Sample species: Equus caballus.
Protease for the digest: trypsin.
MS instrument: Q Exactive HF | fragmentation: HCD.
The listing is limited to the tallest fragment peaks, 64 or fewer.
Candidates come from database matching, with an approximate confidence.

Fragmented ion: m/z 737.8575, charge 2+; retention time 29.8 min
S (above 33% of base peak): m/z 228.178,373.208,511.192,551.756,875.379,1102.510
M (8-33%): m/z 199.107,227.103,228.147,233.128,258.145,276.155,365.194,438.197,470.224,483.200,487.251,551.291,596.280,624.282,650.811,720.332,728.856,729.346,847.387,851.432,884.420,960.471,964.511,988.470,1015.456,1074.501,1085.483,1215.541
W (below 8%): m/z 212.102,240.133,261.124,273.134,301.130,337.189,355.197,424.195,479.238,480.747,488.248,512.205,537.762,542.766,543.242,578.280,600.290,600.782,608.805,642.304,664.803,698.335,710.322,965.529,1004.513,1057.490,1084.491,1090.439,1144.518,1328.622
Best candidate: [Gln->pyro-Glu]-QFDHLNHLNPEK
Certainty: firm, 99%
Elemental formula: C66H95N19O20
Monoisotopic mass: 1473.7001 Da
Precursor error: +0.3 ppm
Explained intensity: 73%
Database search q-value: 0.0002
Neutral mass: 1473.700 Da
Residues the ladder does not order: Q1-F2, N6-H7
Matched peaks: 276.155 = y2 +EK, 373.208 = y3 +P, 487.251 = y4 +N, 851.432 = y7 +NHL, 964.511 = y8 +L, 551.291 = y9++ +H, 608.805 = y10++ +D, 511.192 = b4, 624.282 = b5 +L, 875.379 = b7 +NH, 438.197 = b7++, 988.470 = b8 +L, 1102.510 = b9 +N, 551.756 = b9++, 600.290 = b10++ +P, 1328.622 = b11 +E, 664.803 = b11++, 258.145 = y2-H2O, 355.197 = y3-H2O, 470.224 = y4-NH3, 1084.491 = b9-H2O, 1085.483 = b9-NH3, 543.242 = b9-NH3++, 483.200 = a4, 596.280 = a5, 847.387 = a7, 960.471 = a8, 728.856 = prec-H2O++, 729.346 = prec-NH3++, 199.107 = int. PE-CO, 212.102 = int. NP, 227.103 = int. PE, 365.194 = int. HLN, 479.238 = int. NHLN